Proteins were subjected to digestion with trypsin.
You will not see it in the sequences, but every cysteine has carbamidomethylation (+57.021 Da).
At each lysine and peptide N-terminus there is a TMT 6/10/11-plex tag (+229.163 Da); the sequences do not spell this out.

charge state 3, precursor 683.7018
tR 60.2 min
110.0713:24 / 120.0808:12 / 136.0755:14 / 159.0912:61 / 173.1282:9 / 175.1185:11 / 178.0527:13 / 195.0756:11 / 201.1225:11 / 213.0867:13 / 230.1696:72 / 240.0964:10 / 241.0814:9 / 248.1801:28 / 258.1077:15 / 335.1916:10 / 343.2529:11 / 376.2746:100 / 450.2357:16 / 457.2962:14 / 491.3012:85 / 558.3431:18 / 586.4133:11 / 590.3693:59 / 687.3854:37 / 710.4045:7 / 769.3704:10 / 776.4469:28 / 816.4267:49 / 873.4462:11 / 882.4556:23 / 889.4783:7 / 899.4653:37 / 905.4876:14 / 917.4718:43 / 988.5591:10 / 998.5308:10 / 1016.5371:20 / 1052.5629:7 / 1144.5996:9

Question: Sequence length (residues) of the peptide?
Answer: The peptide has 13 residues.

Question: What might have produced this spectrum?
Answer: LNTEETVQEWVDK
Match confidence: very strong, 99%
Next best: nothing close

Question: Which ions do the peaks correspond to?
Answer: 159.0912 -> imm W, 173.1282 -> internal-TV-28, 201.1225 -> internal-TV, 230.1696 -> tag ion, 240.0964 -> internal-QE-18, 258.1077 -> internal-QE, 343.2529 -> b1, 376.2746 -> y1, 457.2962 -> b2, 491.3012 -> y2, 558.3431 -> b3, 590.3693 -> y3, 687.3854 -> b4, 776.4469 -> y4, 816.4267 -> b5, 889.4783 -> a6, 899.4653 -> b6-18, 905.4876 -> y5, 917.4718 -> b6, 998.5308 -> b7-18, 1016.5371 -> b7, 1144.5996 -> b8

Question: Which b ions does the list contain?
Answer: b1, b2, b3, b4, b5, b6, b7 and b8.

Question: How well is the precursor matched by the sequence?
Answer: Calculated m/z 683.7017 implies an error of +0.2 ppm.